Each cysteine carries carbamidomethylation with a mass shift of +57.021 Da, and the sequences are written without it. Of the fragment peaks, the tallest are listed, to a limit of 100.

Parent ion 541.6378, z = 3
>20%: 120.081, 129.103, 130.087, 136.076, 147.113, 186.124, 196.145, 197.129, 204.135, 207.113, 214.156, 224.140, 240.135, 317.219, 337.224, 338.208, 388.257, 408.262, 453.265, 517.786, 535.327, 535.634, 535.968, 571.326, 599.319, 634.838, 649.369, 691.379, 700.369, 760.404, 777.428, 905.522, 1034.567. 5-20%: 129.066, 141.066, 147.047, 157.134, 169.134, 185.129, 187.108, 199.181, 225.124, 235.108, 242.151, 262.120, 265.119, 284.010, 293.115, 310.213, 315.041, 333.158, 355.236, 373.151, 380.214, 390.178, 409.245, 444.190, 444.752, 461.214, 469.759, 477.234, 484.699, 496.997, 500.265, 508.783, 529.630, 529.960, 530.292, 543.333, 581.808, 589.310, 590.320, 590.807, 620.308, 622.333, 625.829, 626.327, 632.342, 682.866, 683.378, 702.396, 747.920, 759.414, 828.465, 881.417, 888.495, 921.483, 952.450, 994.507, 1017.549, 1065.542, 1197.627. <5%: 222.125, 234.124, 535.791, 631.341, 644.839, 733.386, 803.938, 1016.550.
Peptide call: QLLAYEKQNFALGK 99%
Mods: none
Formula: C75H119N19O21
Theoretical neutral mass: 1621.8828 Da
Mass error: +5.4 ppm
Share of listed intensity explained: 80%
Source protein: DCC-interacting protein 13-beta (APPL2, Q8NEU8)
Position in protein: 64-77
Taxon: Homo sapiens
Order not shown by the fragments: none
Assigned peaks: y1 = 147.11, y2 = 204.14, y3 = 317.22, y4 = 388.26, y5 = 535.33, y6 = 649.37, y7 = 777.43, y8 = 905.52, y8^2 = 453.27, y9 = 1034.57, y9^2 = 517.79, y10 = 1197.63, y10^2 = 599.32, y11^2 = 634.84, y12^2 = 691.38, y13^2 = 747.92, b2 = 242.15, b3 = 355.24, y1-H2O = 129.10, y1-NH3 = 130.09, y2-H2O = 186.12, y2-NH3 = 187.11, y6-NH3 = 632.34, y7-NH3 = 760.40, y8-NH3 = 888.50, y8-NH3^2 = 444.75, y9-H2O = 1016.55, y9-NH3 = 1017.55, y9-H2O^2 = 508.78, y10-NH3^2 = 590.81, y11-H2O^2 = 625.83, y11-NH3^2 = 626.33, y12-NH3^2 = 682.87, b2-H2O = 224.14, b2-NH3 = 225.12, b3-H2O = 337.22, b3-NH3 = 338.21, b4-H2O = 408.26, b4-NH3 = 409.25, b5-H2O = 571.33, b6-H2O = 700.37, b7-H2O = 828.47, b9-H2O^2 = 535.79, b11-H2O^2 = 644.84, a2 = 214.16, precursor-H2O^3 = 535.63, int. LA-CO = 157.13, int. LA = 185.13, int. AY-CO = 207.11, int. NF-CO = 234.12, int. AY = 235.11, int. NF = 262.12, int. YE-CO = 265.12, int. YE = 293.12, int. NFA = 333.16, int. QNF = 390.18, int. QNFA = 461.21, int. LAYE = 477.23, immonium F = 120.08, immonium Y = 136.08, precursor-H2O^3 M+1 = 535.97

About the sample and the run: Taxon: Homo sapiens. Cleaved with trypsin. Peptide fragmentation: HCD.